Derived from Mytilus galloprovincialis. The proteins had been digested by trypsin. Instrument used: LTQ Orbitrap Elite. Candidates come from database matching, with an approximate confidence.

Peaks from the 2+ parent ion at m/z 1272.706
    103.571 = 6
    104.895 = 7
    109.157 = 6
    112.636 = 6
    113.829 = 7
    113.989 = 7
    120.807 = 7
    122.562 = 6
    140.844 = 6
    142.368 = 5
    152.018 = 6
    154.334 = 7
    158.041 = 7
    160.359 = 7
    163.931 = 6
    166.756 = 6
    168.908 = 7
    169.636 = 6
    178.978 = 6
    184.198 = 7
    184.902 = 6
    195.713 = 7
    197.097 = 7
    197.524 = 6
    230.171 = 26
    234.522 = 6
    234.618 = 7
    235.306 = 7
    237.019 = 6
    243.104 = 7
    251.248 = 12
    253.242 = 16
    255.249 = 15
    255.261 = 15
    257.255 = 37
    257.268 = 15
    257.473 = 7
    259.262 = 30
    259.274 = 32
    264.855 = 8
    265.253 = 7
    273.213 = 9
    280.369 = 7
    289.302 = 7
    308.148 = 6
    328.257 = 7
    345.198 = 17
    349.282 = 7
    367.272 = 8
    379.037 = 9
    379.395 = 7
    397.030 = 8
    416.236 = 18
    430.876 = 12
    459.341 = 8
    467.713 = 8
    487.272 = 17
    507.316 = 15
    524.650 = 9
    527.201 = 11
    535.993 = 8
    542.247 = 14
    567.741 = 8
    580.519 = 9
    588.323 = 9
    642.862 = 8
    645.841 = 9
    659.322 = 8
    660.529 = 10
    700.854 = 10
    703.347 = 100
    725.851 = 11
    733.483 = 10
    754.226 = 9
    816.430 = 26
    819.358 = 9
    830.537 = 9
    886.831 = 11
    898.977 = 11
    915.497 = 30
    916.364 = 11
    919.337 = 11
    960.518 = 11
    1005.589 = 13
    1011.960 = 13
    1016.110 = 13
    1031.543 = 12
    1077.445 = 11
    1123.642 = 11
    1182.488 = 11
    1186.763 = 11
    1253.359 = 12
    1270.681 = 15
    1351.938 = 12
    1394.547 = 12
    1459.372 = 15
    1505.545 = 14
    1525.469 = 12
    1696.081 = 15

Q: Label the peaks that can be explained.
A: y2+ +MK[TMT6plex] 507.316, y4+ +II 733.483, b1+ +[TMT6plex]-D 345.198, b2+ +A 416.236, b3+ +A 487.272, b4+ +T 588.323, b5+ +D 703.347, b6+ +L 816.430, b7+ +V 915.497, b10+ +IQN 1270.681, internal PLTDD 542.247, tag ion 230.171

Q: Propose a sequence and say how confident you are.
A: [TMT6plex]-DAATDLVIQNPLTDDIIMK[TMT6plex] (firm)

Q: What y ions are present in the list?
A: y2 and y4.

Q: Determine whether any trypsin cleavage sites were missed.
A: Count: 0.

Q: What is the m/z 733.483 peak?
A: For m/z 733.483, the assignment is y4+: the last 4 residues (IIMK), charge 1+.